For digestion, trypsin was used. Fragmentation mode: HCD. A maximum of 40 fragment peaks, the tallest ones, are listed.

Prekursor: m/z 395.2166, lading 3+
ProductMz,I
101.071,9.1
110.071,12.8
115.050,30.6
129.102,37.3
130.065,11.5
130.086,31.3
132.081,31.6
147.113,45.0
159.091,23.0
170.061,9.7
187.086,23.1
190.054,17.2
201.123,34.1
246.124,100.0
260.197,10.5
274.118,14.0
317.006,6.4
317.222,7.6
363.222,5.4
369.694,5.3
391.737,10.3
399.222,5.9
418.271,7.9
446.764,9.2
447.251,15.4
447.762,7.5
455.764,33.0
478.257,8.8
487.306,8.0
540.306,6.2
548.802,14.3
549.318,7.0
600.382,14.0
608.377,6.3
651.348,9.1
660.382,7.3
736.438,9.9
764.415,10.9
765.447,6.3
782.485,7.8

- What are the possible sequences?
  SWQARHTGIK
Posterior probability: 99%

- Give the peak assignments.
  246.12 (a(2)), 147.11 (y(1)), 129.10 (y(1)-H2O), 201.12 (y(4)-NH3++), 455.76 (y(8)++), 130.09 (y(1)-NH3), 159.09 (imm(W)), 447.25 (y(8)-NH3++), 548.80 (y(9)++), 274.12 (b(2)), 110.07 (imm(H)), 260.20 (y(2)), 391.74 (y(7)++), 446.76 (y(8)-H2O++), 101.07 (imm(Q)), 418.27 (y(4)), 317.22 (y(3)), 765.45 (y(7)-NH3)

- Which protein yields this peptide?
  Splicing factor 3B subunit 1 (SF3B1, O75533), residues 657 to 666.

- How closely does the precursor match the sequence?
  Computed m/z 395.2159, giving +1.8 ppm error.

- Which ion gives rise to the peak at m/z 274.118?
  The ion b(2) gives the peak at m/z 274.118; it corresponds to the first 2 residues (SW), charge 1+.